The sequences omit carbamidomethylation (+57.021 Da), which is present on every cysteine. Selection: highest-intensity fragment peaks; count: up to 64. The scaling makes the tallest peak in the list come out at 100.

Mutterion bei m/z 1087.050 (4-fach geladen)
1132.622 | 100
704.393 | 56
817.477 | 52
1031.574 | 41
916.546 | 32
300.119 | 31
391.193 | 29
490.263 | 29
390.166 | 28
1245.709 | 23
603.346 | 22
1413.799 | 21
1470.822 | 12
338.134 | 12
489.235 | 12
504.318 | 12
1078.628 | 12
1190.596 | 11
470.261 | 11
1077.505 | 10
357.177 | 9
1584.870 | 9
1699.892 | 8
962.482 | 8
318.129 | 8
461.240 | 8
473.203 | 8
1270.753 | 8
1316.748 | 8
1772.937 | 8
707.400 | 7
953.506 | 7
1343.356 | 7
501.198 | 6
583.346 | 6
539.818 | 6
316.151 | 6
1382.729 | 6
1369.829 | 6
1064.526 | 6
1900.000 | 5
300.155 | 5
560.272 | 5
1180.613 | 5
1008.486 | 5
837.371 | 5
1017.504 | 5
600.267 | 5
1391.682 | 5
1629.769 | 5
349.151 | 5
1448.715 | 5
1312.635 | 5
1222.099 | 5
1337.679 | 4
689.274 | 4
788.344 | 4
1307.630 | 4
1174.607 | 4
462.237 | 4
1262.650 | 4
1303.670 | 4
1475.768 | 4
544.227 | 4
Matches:
1. TSEPEYVANYLQWHLDQKEISLDNGPAITDVITLVSER isolated at M+1 (0.80)
2. TSEPEYVANYLQWHLDQ[Deamidated]KEISLDNGPAITDVITLVSER (0.05)
A deamidated peptide is hard to tell from a heavier isotope of the unmodified one.
Protein: Glutamate--tRNA ligase (gltX, B6EJQ3)
Species: Aliivibrio salmonicida
What each peak is (top candidate): 300.12: b3-H2O, 316.15: internal-SLD, 318.13: b3, 349.15: internal-ANY, 357.18: internal-LDQ, 390.17: internal-PEY, 391.19: y3, 462.24: internal-ANYL, 489.24: internal-PEYV, 490.26: y4, 544.23: b5, 560.27: internal-PEYVA, 603.35: y5, 689.27: b6-H2O, 704.39: y6, 707.40: y13++, 788.34: b7-H2O, 817.48: y7, 916.55: y8, 1031.57: y9, 1132.62: y10, 1245.71: y11, 1316.75: y12, 1413.80: y13, 1470.82: y14, 1584.87: y15, 1699.89: y16, 1900.00: y18

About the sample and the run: The sample was sourced from Aliivibrio salmonicida LFI1238. Sample details: strain: LFI1238; medium: minimal medium with 1% beta-chitin as sole carbon source; time: mid-exponential phase. For digestion, trypsin was used. Note that the data were acquired on Q Exactive with HCD fragmentation.